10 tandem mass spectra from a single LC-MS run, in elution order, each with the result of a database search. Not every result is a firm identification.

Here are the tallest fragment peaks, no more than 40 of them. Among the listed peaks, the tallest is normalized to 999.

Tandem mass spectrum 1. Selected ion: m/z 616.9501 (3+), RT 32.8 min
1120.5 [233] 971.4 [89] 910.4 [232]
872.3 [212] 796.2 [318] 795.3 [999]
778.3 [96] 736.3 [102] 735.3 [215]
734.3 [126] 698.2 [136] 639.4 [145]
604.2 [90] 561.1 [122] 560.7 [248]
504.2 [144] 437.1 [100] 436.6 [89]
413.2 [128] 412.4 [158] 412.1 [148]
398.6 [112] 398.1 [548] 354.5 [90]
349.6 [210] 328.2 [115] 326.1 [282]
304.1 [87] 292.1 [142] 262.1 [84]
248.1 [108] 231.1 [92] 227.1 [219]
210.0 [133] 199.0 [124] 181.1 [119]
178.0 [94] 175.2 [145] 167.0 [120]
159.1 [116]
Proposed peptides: {"GGPETEASPLDPH[Carbamidomethyl]AEER": "55%", "GGPETEASPLDPHAE[Carbamidomethyl]ER": "15%", "something else": "30%"}
The fragments leave the site open.
Peak assignments (first sequence):
mz,ion
175.2,y1
304.1,y2
349.6,y5 2+
398.1,y6 2+
504.2,y4
560.7,y9 2+
604.2,y10 2+
698.2,y5
778.3,y6-NH3
795.3,y6
796.2,y6 M+1
910.4,y7
1120.5,y9

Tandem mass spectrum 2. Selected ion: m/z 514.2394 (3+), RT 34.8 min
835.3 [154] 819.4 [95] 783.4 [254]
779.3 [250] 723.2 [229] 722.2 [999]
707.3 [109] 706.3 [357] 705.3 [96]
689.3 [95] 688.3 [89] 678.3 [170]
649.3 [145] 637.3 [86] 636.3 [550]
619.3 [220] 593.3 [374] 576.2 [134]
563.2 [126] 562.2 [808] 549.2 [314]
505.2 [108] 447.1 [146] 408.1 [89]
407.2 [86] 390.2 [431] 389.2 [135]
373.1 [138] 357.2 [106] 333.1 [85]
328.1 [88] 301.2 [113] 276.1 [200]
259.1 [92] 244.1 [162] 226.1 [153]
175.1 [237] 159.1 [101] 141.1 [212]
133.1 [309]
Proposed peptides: unknown

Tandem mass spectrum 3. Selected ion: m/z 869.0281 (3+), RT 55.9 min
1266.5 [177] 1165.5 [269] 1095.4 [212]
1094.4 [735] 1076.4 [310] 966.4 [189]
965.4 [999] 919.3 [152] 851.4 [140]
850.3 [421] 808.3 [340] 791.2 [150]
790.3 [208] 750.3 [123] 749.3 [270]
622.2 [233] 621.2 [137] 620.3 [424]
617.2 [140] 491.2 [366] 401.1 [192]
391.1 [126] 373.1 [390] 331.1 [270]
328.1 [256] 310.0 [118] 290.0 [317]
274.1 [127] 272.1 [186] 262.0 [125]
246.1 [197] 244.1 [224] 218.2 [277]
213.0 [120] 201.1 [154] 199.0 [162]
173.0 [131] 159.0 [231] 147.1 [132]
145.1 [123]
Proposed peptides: {"WSGFSDGAIEC[Carbamidomethyl]ETAEN[Deamidated]TEEC[Carbamidomethyl]IAK": "95%"}
PTMs: carbamidomethylation on C11, deamidation on N16 and carbamidomethylation on C20 | Calculated mass: 2604.0632 Da | Precursor mass error: -0.3 ppm | Order not shown by the fragments: W1-S2, G3-A8, I9-E12, C20-I21
Peak assignments:
mz,ion
147.1,y1
159.0,imm W
201.1,y2-NH3
218.2,y2
246.1,a2 or y4 2+
274.1,b2
331.1,y3 or b3
491.2,y4
620.3,y5
621.2,y5 M+1
749.3,y6
750.3,y6 M+1
790.3,b8-H2O
808.3,b8
850.3,y7
851.4,y7 M+1
965.4,y8
966.4,y8 M+1
1076.4,y9-H2O
1094.4,y9
1095.4,y9 M+1
1165.5,y10
1266.5,y11

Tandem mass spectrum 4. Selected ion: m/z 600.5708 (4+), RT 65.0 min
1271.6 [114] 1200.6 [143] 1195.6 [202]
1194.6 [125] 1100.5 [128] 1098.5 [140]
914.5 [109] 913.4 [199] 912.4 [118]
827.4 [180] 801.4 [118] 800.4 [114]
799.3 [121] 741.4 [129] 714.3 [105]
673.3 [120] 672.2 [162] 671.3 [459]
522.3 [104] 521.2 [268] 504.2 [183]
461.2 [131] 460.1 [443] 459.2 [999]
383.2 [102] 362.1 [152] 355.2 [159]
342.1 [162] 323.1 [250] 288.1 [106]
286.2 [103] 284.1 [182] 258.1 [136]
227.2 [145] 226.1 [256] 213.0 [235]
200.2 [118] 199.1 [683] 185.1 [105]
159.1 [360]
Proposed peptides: {"LLN[Deamidated]NKYPDAVATWLKPDPSQK": "55%", "LLNN[Deamidated]KYPDAVATWLKPDPSQK": "20%", "LLNNKYPDAVATWLKPDPSQ[Deamidated]K": "10%", "something else": "15%"}
The fragments leave the site open.
Peak assignments (first sequence):
mz,ion
159.1,imm W
199.1,a2
258.1,y2-NH3
342.1,b3
362.1,y3
459.2,y4
671.3,y6
672.2,y6 M+1
799.3,y7
801.4,b14 2+
827.4,b7-NH3 or y15 2+
912.4,y8
913.4,b16 2+
1098.5,y9
1200.6,b11

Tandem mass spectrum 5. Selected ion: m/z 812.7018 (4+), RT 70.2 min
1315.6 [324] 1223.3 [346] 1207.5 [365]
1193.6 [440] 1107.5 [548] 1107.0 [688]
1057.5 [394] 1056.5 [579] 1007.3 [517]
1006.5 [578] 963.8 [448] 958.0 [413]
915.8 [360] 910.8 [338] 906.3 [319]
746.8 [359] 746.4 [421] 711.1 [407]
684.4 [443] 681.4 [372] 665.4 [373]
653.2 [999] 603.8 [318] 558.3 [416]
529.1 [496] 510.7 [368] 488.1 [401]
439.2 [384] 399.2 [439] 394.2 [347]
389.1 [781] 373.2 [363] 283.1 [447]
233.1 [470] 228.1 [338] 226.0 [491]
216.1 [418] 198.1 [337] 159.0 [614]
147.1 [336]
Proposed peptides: {"[Carbamidomethyl]-TKLEPGQPQLSPGISTIHLHPQFPVVIEK": "35%", "something else": "65%"}
Peak assignments:
mz,ion
147.1,y1
159.0,b1
389.1,y3
488.1,y4
684.4,y6
958.0,y17 2+
1006.5,y18 2+
1056.5,y9
1057.5,y9 M+1
1107.0,y20 2+
1193.6,y10
1315.6,b12-H2O

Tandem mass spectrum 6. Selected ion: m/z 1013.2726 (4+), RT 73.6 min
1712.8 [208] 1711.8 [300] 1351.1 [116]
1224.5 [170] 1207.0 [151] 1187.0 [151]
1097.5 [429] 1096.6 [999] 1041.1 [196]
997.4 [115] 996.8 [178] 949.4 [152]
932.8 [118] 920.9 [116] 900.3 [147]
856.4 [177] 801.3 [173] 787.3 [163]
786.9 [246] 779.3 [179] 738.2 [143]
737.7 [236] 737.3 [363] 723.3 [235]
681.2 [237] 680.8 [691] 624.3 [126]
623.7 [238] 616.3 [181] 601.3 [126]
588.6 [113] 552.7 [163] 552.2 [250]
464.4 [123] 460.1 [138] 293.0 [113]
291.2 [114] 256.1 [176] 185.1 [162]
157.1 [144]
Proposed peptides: {"AIAAHEADAVM[Carbamidomethyl]VDGGLVYEAGLKPYNLKPVVAEFYGSK": "30%", "AIAAHEADAVMVD[Carbamidomethyl]GGLVYEAGLKPYNLKPVVAEFYGSK": "5%", "something else": "65%"}
The fragments leave the site open.
Peak assignments (first sequence):
mz,ion
157.1,a2
185.1,b2
256.1,b3
291.2,y3
601.3,y5
737.3,y20 3+
779.3,b8
801.3,y7
856.4,y15 2+ or y23-H2O 3+
900.3,y8
920.9,b18 2+ or y16 2+
949.4,b10
1041.1,y19 2+
1096.6,y10
1097.5,y10 M+1
1187.0,y21 2+
1224.5,y11
1711.8,y15
1712.8,y15 M+1

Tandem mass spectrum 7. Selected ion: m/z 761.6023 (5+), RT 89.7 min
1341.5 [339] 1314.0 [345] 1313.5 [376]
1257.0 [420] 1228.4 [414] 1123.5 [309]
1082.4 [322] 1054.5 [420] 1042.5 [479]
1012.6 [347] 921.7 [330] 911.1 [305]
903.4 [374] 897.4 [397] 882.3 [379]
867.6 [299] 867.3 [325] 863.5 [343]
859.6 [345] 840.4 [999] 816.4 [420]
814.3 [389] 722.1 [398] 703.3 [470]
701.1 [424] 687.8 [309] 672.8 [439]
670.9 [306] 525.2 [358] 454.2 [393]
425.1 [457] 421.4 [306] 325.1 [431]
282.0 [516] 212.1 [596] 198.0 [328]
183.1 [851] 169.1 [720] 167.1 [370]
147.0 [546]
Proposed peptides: no peptide assigned

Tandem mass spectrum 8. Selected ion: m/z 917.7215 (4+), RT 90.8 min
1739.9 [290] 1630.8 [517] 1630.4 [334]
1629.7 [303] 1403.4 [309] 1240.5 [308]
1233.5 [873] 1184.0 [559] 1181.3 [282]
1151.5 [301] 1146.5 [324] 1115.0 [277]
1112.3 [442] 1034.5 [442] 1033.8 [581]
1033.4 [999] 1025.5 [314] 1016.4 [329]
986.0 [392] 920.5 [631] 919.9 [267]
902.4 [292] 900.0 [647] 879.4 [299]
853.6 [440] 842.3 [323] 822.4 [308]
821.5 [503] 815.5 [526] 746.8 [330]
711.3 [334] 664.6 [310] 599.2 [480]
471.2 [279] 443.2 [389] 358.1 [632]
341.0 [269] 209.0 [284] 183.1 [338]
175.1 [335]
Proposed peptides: {"LPM[Oxidation]IQLGFC[Carbamidomethyl]IIHAEN[Deamidated]GVKPEGLSLNPSQFLGDR": "95%"}
PTMs: oxidation on M3, carbamidomethylation on C9 and deamidation on N15 | Calculated mass: 3666.8538 Da | Precursor mass error: +0.8 ppm | Order not shown by the fragments: L1-M3, G7-I10, A13-K18, P19-L22, N25-D32
Peak assignments:
mz,ion
175.1,y1
183.1,a2
341.0,b3-NH3
358.1,b3
443.2,y4-NH3 or a4
471.2,b4
599.2,b5
815.5,y15 2+
879.4,y16 2+ or b24 3+
902.4,y8-NH3
919.9,y17-H2O 2+
986.0,y27 3+
1016.4,y9-NH3
1033.4,y9
1115.0,y21 2+
1146.5,y10
1184.0,y22 2+
1233.5,y11
1240.5,y23 2+
1629.7,y15
1739.9,y16-H2O

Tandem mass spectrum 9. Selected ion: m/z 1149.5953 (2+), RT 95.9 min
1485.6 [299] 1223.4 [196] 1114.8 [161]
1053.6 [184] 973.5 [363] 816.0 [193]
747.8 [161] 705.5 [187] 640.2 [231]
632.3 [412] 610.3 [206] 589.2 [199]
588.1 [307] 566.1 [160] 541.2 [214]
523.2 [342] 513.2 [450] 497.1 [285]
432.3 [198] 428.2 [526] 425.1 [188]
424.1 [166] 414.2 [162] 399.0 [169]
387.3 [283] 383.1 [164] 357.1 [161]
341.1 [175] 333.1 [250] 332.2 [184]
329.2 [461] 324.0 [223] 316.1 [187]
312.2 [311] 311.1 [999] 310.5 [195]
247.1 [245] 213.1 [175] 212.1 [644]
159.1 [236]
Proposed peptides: {"[Carbamyl]-ATLVC[Carbamidomethyl]LISDFYPGSVTVVWK": "40%", "something else": "60%"}
Peak assignments:
mz,ion
159.1,imm W
311.1,b3-H2O
316.1,y2-NH3
329.2,b3
333.1,y2
414.2,y3-H2O
428.2,b4
432.3,y3
513.2,y4-H2O
588.1,b5
632.3,y5

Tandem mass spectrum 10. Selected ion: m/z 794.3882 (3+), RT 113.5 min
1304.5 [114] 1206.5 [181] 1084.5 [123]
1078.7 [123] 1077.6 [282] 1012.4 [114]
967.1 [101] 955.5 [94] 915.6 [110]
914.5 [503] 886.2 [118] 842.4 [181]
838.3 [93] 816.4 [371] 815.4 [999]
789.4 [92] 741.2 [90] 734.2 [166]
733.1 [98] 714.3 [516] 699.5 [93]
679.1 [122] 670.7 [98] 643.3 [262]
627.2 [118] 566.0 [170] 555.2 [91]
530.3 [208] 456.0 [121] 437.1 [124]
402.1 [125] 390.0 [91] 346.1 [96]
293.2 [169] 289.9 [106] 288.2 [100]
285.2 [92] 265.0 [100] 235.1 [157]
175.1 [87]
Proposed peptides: {"[Carbamyl]-MDFELYLGYEYVTALQNLR": "75%", "something else": "25%"}
Peak assignments:
mz,ion
175.1,y1
288.2,y2
289.9,b2
402.1,y3
437.1,b3
530.3,y4
566.0,b4
643.3,y5
679.1,b5
714.3,y6
734.2,b11 2+
815.4,y7
816.4,y7 M+1
842.4,b6
914.5,y8
915.6,y8 M+1
1012.4,b8
1077.6,y9
1078.7,y9 M+1
1206.5,y10
1304.5,b10

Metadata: Protein digestion was performed with trypsin. Which fragmentation method? HCD. Fragment m/z values are accurate only to about 0.5.